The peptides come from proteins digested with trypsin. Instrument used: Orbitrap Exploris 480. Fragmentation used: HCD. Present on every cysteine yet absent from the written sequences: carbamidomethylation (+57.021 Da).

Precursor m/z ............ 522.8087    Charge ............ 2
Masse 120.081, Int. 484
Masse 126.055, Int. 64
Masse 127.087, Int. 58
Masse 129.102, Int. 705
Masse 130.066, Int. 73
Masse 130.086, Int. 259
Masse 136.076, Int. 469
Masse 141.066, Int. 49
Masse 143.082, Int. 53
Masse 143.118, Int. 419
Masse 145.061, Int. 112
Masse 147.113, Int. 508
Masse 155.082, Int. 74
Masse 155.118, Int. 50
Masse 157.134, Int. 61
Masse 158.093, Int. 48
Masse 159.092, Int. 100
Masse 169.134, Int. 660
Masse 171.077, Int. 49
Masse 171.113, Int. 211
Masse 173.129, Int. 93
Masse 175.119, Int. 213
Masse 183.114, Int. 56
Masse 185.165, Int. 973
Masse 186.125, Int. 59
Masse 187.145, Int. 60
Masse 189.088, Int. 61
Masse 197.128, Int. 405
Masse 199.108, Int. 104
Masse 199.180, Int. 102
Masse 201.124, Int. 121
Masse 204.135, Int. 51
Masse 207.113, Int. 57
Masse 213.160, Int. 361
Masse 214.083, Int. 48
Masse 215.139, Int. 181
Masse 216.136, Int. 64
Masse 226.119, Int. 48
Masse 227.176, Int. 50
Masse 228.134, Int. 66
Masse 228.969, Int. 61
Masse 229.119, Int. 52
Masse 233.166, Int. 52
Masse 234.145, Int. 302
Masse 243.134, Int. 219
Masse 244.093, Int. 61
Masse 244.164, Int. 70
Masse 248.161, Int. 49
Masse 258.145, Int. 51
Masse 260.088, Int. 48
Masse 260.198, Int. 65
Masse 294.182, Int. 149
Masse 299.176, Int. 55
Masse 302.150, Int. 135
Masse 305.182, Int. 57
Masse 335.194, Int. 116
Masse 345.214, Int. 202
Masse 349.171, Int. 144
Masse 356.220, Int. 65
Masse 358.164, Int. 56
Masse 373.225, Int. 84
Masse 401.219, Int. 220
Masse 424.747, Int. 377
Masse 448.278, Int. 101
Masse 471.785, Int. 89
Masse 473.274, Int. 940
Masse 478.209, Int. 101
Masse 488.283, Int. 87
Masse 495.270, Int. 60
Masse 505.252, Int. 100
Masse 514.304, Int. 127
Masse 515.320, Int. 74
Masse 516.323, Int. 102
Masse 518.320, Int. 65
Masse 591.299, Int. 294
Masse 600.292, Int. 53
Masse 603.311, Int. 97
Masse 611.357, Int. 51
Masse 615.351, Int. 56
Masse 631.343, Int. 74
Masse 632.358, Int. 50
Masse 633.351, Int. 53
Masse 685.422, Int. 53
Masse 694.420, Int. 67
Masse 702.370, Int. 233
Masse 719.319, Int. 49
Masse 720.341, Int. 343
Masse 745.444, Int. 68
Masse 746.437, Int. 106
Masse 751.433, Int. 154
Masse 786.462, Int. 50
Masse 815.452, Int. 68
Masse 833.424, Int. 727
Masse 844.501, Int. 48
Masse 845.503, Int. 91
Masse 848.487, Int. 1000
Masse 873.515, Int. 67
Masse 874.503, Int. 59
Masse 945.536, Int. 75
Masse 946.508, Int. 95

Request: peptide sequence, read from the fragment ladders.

Precursor m/z 522.8087, charge 2+, neutral mass 1043.603 Da.

y-ion ladder, read starting at the C-terminus, from H2O plus a proton (19.018):
y1 147.113: +128.095 = K
y2 234.145: +87.032 = S
y3 335.194: +101.049 = T
y4 448.278: +113.084 = L/I
y6 694.420: +246.142 = possibly F + V
y7 751.433: +57.013 = G
y8 848.487: +97.054 = P
y9 945.536: +97.049 = P
From the end of the y ladder to the whole peptide (MH+): 99.07 = V

The b ladder begins at 1.007 (a proton) and is read from the N-terminus:
b2 197.128: +196.121 = possibly P + V
b3 294.182: +97.054 = P

Together the steps give VPPG[246.142]LTSK, with each open stretch written as its mass. L is written for L/I.

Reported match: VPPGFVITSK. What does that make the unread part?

The gap of 246.142 is FV, calculated 246.137.
The peptide's calculated mass is 1043.602 Da.

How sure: 99%
Annotation: 848.487 -> y8; 473.274 -> y9^2; 129.102 -> y1-H2O; 169.134 -> a2; 147.113 -> y1; 120.081 -> imm(F); 197.128 -> b2; 424.747 -> y8^2; 234.145 -> y2; 130.086 -> y1-NH3; 401.219 -> internal-PGFV; 751.433 -> y7; 294.182 -> b3; 302.150 -> internal-PGF; 514.304 -> internal-PGFVI; 335.194 -> y3; 448.278 -> y4; 945.536 -> y9; 694.420 -> y6; 216.136 -> y2-H2O; 615.351 -> internal-PGFVIT; 611.357 -> internal-PPGFVI